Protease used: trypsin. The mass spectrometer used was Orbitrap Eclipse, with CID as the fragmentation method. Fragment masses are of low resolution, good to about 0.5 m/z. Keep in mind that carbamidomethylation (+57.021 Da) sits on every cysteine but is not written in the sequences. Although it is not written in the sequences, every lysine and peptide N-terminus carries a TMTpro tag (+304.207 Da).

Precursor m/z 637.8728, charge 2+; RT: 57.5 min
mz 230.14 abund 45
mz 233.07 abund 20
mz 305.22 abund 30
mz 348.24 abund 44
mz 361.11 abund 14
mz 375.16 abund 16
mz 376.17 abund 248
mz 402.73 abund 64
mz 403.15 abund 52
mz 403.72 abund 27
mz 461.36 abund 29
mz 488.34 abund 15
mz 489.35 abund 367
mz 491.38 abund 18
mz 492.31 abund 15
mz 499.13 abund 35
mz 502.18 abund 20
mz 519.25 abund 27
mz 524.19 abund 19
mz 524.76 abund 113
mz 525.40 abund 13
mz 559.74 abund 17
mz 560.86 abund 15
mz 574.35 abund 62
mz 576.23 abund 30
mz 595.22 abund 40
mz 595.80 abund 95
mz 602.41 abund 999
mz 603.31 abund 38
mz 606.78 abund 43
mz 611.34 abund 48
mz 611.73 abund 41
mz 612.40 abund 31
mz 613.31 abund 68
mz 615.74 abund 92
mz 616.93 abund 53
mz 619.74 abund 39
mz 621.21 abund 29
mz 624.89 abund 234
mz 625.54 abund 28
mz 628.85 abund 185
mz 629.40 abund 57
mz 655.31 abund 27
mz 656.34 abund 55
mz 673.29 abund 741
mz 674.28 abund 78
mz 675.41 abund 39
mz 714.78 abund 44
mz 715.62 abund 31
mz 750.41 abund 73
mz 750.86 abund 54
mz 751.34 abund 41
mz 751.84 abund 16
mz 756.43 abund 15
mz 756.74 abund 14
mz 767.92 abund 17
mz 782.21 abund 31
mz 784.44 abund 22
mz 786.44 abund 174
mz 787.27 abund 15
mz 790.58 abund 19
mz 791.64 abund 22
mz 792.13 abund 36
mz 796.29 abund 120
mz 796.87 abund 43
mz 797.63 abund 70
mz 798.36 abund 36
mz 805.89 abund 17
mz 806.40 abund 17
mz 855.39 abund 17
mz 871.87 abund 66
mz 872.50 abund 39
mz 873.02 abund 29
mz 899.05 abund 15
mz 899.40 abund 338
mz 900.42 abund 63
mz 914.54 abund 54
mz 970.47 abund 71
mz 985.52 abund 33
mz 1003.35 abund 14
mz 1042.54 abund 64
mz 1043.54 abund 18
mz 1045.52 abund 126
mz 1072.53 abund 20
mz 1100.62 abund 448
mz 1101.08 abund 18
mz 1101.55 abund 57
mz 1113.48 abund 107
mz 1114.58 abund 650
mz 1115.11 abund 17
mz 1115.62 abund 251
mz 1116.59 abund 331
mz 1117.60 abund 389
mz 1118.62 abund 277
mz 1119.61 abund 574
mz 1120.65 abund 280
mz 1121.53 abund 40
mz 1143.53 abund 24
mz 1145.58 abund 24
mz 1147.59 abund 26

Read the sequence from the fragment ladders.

The uncharged mass of the precursor at m/z 637.8728 (2+) is 1273.731 Da.

y ladder as read from the C-terminus, with water plus a proton (19.018) as the base:
y? 519.25: +500.23 = a gap that this step does not resolve
y? 576.23: +56.98 = G
y? 673.29: +97.06 = P
y? 786.44: +113.15 = L/I
y? 899.40: +112.96 = L/I
Delta (MH+ - last y): 375.34 = A with the terminal +304.21

b series, reading in from the N-terminus, initial value a proton (1.007):
b1 376.17: +375.16 = A with the terminal +304.21
b2 489.35: +113.18 = L/I
b3 602.41: +113.06 = L/I
b? 914.54: +312.13 = a gap consistent with R + R
b? 985.52: +70.98 = A
b? 1100.62: +115.10 = D
Mass difference, last b ion to MH+ minus H2O: 156.11 = R

Joining the ladders at b 914.54 and y 519.25: 158.04 = a gap that could be A + S, or G + T

Combined: ALLPG{158.04}ADR. These steps give only the mass of each gap. L stands for leucine or isoleucine, which have the same mass.

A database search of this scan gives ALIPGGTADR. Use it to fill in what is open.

Gap 158.04 -> GT (158.069)
Calculated mass 1273.731 Da; observed 1273.731 Da.

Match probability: 0.99
Peak labels: 519.25 y5, 576.23 y6, 673.29 y7, 786.44 y8, 899.40 y9, 376.17 b1, 489.35 b2, 602.41 b3, 914.54 b7, 985.52 b8, 1100.62 b9, 502.18 y5-NH3, 655.31 y7-H2O, 656.34 y7-NH3, 348.24 a1, 461.36 a2, 574.35 a3, 628.85 p-H2O 2+, 603.31 b3 isotope, 674.28 y7 isotope, 787.27 y8 isotope, 900.42 y9 isotope